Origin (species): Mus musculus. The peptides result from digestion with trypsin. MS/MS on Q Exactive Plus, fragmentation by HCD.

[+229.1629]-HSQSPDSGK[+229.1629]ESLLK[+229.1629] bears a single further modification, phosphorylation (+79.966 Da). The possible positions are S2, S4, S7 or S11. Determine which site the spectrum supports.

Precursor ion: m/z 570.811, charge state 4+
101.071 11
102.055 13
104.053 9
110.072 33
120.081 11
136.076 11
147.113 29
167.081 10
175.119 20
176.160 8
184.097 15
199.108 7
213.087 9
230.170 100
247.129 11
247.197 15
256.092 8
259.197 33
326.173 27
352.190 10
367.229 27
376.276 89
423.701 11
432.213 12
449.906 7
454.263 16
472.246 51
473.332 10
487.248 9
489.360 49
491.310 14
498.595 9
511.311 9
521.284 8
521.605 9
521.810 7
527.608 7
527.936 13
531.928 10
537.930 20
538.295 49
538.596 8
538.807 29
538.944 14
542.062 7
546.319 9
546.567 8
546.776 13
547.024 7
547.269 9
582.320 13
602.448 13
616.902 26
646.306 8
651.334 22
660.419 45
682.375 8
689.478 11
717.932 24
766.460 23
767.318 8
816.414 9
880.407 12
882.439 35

Answer: S4 ([+229.1629]-HSQS[+79.9663]PDSGK[+229.1629]ESLLK[+229.1629]). For b2 at 454.263 and b3 at 582.320, S4 gives a match and placement on S2 gives none. The ions y8^2+ at 660.419, y9^2+ at 717.932 and y10^2+ at 766.460 fit S4 and not S7. y7^2+ at 616.902, y8^2+ at 660.419 and y9^2+ at 717.932 can be matched with the modification on S4, but not with it on S11.

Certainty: secure, 99%
Ion assignments: 101.071: Q immonium; 102.055: E immonium; 110.072: H immonium; 230.170: intact tag; 326.173: b4-98^2+; 367.229: b1; 376.276: y1; 432.213: b6-98^2+; 454.263: b2; 489.360: y2; 511.311: y10^3+; 546.319: p-98^4+; 546.567: p-98^4+ iso1; 582.320: b3; 602.448: y3; 616.902: y7^2+; 660.419: y8^2+; 689.478: y4; 717.932: y9^2+; 766.460: y10^2+